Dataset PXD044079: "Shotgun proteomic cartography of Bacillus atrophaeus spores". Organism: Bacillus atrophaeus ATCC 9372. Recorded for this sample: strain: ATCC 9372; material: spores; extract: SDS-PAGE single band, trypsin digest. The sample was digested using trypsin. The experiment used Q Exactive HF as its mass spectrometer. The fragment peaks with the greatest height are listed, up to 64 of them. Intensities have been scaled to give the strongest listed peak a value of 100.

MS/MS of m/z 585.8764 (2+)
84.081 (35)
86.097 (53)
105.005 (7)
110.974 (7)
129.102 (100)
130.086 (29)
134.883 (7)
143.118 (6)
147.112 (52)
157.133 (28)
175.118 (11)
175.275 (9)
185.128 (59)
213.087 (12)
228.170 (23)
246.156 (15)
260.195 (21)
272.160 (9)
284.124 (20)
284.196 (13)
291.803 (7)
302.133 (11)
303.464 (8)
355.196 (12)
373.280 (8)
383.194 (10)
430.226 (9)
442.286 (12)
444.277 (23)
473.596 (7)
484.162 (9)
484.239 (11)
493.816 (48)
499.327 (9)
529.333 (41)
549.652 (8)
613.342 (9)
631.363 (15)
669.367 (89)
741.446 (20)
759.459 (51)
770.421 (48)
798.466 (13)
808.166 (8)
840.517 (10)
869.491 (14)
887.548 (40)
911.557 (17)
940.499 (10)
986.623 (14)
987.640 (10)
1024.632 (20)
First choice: LAVKKEELLK
P(correct): 0.99
Other candidates: n/a
Modifications: none
Molecular formula: C54H99N13O15
Monoisotopic mass: 1169.7384 Da
Mass error: -0.1 ppm
Backbone bonds with an ion: 8 of 9
Taxon: Bacillus atrophaeus
Precursor neutral mass: 1169.738 Da
Ion assignments:
84.081 (35) <imm(K-NH3)>
86.097 (53) <imm(L/I)>
105.005 (7) <?>
110.974 (7) <?>
129.102 (100) <y1-H2O>
130.086 (29) <y1-NH3>
134.883 (7) <?>
143.118 (6) <?>
147.112 (52) <y1>
157.133 (28) <a2>
175.118 (11) <?>
175.275 (9) <?>
185.128 (59) <b2>
213.087 (12) <?>
228.170 (23) <int(VK)>
246.156 (15) <?>
260.195 (21) <y2>
272.160 (9) <?>
284.124 (20) <?>
284.196 (13) <b3>
291.803 (7) <?>
302.133 (11) <?>
303.464 (8) <?>
355.196 (12) <?>
373.280 (8) <y3>
383.194 (10) <?>
430.226 (9) <?>
442.286 (12) <?>
444.277 (23) <y7 2+>
473.596 (7) <?>
484.162 (9) <?>
484.239 (11) <?>
493.816 (48) <y8 2+>
499.327 (9) <?>
529.333 (41) <y9 2+>
549.652 (8) <?>
613.342 (9) <?>
631.363 (15) <y5>
669.367 (89) <?>
741.446 (20) <y6-H2O>
759.459 (51) <y6>
770.421 (48) <?>
798.466 (13) <b7>
808.166 (8) <?>
840.517 (10) <?>
869.491 (14) <?>
887.548 (40) <y7>
911.557 (17) <b8>
940.499 (10) <?>
986.623 (14) <y8>
987.640 (10) <?>
1024.632 (20) <b9>